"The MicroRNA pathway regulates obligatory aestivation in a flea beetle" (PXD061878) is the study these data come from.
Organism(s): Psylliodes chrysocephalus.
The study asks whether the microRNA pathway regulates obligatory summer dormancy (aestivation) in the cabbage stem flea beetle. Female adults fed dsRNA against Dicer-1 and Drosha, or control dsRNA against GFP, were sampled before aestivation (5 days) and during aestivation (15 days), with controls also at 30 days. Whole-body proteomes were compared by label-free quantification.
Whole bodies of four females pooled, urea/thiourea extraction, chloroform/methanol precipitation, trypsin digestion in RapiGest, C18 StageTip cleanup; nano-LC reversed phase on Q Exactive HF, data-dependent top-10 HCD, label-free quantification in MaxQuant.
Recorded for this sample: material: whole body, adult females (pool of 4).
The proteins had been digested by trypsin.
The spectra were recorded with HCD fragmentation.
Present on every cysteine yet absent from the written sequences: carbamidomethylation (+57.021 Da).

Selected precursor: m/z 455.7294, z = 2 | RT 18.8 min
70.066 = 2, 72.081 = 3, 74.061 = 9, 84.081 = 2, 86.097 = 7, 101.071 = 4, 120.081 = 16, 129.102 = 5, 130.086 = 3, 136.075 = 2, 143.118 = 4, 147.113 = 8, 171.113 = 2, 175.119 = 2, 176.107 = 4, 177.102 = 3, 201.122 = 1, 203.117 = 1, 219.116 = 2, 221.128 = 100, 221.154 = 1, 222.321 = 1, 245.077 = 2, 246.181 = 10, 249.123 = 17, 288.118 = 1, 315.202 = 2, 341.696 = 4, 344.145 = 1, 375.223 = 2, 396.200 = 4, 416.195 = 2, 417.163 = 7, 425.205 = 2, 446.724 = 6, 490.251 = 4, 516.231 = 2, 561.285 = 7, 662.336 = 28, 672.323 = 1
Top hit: TFTADEVK (99%)
Modified residues: none; Formula: C40H63N9O15; Error: -0.1 ppm; Bonds covered: 6 of 7; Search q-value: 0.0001; Taxon: Psylliodes chrysocephalus; Neutral mass: 909.444 Da; Order taken from the database: T1-F2
Fragment annotation:
221.128 → a2
662.336 → y6
249.123 → b2
120.081 → immonium F
246.181 → y2
74.061 → a1
147.113 → y1
561.285 → y5
417.163 → TADE internal
446.724 → precursor-H2O²⁺
129.102 → y1-H2O
490.251 → y4
396.200 → y7-H2O²⁺
130.086 → y1-NH3
72.081 → immonium V
245.077 → DE internal
375.223 → y3
84.081 → immonium K-NH3
344.145 → DEV internal
288.118 → TAD internal